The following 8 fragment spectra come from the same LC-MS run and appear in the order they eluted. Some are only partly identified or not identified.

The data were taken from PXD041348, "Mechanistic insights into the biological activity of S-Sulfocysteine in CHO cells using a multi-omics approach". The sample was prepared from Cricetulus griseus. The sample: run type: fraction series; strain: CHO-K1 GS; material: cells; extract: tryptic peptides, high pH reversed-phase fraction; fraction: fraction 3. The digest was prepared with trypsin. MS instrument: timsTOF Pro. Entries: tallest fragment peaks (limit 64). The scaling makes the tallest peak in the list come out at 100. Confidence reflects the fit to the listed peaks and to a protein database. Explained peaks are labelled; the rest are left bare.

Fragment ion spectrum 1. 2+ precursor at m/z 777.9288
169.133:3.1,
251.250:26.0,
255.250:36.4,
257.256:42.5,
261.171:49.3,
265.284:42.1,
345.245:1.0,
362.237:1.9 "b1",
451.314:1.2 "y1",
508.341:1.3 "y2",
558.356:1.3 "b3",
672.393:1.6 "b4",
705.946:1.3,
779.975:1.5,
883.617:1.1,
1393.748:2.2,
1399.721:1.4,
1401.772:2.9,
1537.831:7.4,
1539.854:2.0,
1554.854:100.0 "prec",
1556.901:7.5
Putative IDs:
* [TMTpro]-GPVNSC[Carbamidomethyl]QGK[TMTpro] (confidence 90%)
Cleavages seen: 5 of 8
Neutral mass: 1553.843 Da

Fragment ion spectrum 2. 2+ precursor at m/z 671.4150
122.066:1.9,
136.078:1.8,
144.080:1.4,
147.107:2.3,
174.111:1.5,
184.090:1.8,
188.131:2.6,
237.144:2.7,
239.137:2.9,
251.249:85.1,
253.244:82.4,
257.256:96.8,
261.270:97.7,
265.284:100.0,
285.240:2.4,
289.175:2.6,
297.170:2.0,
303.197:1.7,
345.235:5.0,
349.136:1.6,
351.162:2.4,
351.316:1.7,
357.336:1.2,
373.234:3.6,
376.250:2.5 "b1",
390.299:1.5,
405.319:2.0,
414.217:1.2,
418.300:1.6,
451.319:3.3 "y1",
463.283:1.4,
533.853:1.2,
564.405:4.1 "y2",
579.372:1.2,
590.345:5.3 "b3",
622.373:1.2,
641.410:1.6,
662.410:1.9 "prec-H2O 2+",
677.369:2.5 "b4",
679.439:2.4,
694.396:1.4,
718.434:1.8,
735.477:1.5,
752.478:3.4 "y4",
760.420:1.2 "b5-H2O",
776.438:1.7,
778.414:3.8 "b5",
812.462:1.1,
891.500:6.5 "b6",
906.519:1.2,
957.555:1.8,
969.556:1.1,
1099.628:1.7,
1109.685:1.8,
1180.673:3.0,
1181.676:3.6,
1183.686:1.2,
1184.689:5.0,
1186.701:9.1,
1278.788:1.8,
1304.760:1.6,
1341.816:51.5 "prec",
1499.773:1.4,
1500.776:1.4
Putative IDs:
* [TMTpro]-AVDSTLK[TMTpro] (confidence 90%)
Cleavages seen: 5 of 6
Neutral mass: 1340.815 Da

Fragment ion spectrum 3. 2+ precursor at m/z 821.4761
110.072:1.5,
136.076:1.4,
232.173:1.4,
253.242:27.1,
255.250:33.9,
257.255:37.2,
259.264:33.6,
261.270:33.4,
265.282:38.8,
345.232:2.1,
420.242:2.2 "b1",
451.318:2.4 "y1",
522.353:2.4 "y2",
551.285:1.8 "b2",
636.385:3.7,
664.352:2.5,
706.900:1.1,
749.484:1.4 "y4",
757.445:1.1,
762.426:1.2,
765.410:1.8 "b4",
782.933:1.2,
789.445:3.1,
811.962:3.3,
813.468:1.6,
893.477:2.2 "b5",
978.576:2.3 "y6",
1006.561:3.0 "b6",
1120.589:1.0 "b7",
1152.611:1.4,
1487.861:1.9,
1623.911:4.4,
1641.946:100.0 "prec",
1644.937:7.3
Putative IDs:
* [TMTpro]-DMLTQLNAK[TMTpro] (confidence 90%)
Cleavages seen: 8 of 8
Neutral mass: 1640.938 Da

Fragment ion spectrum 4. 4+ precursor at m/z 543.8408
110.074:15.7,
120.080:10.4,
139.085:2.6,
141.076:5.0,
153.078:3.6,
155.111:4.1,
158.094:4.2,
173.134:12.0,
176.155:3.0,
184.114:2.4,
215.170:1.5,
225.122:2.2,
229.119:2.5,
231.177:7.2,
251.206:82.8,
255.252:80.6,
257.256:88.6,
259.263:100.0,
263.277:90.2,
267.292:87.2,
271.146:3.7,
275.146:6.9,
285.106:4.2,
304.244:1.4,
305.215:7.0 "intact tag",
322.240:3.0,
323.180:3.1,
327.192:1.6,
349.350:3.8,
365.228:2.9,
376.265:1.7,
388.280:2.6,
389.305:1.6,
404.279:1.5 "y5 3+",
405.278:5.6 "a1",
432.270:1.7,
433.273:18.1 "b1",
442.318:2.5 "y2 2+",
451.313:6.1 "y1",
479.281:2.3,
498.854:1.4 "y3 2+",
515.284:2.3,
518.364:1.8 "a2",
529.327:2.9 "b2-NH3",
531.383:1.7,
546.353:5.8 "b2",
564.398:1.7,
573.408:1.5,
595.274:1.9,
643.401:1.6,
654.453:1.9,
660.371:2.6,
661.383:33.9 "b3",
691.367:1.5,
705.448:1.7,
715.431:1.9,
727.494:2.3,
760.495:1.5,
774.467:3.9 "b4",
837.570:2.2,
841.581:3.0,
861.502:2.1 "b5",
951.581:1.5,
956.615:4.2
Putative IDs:
* [TMTpro]-QIDLSTVDLK[TMTpro]K[TMTpro] (confidence 90%)
Cleavages seen: 9 of 10
Neutral mass: 2171.334 Da

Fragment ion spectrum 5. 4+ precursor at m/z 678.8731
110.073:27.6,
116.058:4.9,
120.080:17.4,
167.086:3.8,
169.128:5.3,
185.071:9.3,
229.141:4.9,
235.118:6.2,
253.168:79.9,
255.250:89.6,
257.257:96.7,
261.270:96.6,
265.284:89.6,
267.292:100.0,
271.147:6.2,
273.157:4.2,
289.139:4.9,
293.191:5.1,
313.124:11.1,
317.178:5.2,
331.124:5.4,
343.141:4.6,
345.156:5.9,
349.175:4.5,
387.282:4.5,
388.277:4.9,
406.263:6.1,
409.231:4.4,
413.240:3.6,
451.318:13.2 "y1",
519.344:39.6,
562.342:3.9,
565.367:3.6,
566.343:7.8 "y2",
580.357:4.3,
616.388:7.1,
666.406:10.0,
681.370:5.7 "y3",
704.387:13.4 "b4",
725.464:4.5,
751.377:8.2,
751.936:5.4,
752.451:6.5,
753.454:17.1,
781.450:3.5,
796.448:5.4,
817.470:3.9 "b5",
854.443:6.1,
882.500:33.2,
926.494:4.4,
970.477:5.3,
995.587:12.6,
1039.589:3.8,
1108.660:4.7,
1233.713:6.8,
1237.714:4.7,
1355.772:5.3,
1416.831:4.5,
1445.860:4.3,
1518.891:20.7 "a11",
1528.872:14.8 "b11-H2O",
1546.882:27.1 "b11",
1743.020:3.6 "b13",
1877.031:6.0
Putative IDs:
* [TMTpro]-IDGNLVIRPYTPVSSDDDK[TMTpro] (confidence 90%)
Cleavages seen: 7 of 18
Neutral mass: 2711.463 Da

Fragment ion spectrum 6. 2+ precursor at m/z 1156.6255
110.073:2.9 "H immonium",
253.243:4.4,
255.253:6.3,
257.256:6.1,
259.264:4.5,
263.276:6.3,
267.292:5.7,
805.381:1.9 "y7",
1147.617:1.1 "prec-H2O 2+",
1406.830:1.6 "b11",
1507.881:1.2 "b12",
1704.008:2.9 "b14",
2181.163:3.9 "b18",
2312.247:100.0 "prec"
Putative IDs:
* [TMTpro]-DLGPTLLVHGVTPVTC[Carbamidomethyl]TDL (confidence 60%)
Neutral mass: 2311.236 Da

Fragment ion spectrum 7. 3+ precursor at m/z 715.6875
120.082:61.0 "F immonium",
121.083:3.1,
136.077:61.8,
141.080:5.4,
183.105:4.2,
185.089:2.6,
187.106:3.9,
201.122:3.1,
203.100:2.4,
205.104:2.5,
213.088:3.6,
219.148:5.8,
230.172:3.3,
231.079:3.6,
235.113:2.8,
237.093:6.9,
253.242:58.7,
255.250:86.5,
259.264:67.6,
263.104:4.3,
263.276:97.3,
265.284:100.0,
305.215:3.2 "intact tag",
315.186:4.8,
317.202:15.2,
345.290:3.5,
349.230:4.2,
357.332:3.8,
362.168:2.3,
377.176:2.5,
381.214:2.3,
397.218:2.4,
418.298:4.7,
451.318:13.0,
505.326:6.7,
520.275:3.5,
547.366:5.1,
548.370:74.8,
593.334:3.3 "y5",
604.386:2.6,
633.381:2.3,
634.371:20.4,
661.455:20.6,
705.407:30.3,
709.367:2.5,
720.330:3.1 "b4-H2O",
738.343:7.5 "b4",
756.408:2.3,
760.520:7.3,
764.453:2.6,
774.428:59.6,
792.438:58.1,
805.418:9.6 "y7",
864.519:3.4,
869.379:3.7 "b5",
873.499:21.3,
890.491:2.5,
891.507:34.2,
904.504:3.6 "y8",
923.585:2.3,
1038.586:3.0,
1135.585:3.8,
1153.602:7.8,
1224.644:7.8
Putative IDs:
* [TMTpro]-C[Carbamidomethyl]GESMLC[Carbamidomethyl]VVPDISAFR (confidence 90%)
Cleavages seen: 5 of 15
Neutral mass: 2144.041 Da

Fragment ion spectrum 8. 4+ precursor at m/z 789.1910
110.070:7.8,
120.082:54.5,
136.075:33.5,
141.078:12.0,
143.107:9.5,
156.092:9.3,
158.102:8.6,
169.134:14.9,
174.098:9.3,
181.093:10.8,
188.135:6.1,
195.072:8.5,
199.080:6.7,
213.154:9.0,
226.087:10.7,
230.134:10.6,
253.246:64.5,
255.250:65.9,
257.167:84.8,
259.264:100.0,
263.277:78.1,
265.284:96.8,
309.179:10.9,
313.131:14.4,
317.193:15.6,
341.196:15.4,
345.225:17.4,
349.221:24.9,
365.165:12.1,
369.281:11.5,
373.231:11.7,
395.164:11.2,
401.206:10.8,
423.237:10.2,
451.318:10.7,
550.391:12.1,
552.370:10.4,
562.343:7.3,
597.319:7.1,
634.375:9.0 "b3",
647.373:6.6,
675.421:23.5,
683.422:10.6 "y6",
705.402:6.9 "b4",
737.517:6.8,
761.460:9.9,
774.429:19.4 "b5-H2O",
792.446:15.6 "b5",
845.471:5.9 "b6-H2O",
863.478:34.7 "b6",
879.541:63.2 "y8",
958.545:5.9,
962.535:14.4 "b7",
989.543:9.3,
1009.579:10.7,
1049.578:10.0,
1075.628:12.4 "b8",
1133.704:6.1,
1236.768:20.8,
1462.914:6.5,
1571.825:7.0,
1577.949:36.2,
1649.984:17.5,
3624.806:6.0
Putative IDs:
* [TMTpro]-SELASAVLEAVENNTLSIEPVGLQPIR (confidence 90%)
Cleavages seen: 8 of 26
Neutral mass: 3152.735 Da